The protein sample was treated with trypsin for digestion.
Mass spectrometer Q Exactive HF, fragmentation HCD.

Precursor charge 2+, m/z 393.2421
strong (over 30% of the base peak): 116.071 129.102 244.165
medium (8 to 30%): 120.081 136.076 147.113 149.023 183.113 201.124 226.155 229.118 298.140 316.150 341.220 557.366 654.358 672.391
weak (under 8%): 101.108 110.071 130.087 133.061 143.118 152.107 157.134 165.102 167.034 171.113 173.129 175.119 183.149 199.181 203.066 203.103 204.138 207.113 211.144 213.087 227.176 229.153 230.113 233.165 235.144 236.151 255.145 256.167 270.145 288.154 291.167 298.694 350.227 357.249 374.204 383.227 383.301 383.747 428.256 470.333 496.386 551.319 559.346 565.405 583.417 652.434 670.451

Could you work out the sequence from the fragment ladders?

A precursor at m/z 393.2421 with charge 2+ means a neutral mass of 784.470 Da.

y ladder, starting at 19.018 for water plus a proton, read from the C-terminus:
y1 147.113: +128.095 = K
y2 244.165: +97.052 = P
y3 357.249: +113.084 = L/I
y4 470.333: +113.084 = L/I
y5 557.366: +87.033 = S
y6 672.391: +115.025 = D
What is left from the last y ion to MH+: 113.09 = L/I

For the b series, read from the N-terminus and start from a proton (1.007):
b2 229.118: +228.111 = possibly D + L/I, or E + V, or M + P (order not shown)
b3 316.150: +87.032 = S

The matching peptide is IDSIIPK; 784.469 Da is its calculated mass. Telling L from I takes more than these masses.

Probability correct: 99%
Fragment ions: 147.113 [y1] | 244.165 [y2] | 357.249 [y3] | 470.333 [y4] | 557.366 [y5] | 672.391 [y6] | 229.118 [b2] | 316.150 [b3] | 129.102 [y1-18] | 130.087 [y1-17] | 226.155 [y2-18] | 298.140 [b3-18] | 201.124 [a2] | 288.154 [a3] | 183.149 [internal IP-28] | 199.181 [internal II-28] | 203.066 [internal DS] | 211.144 [internal IP] | 227.176 [internal II] | 101.108 [imm. K]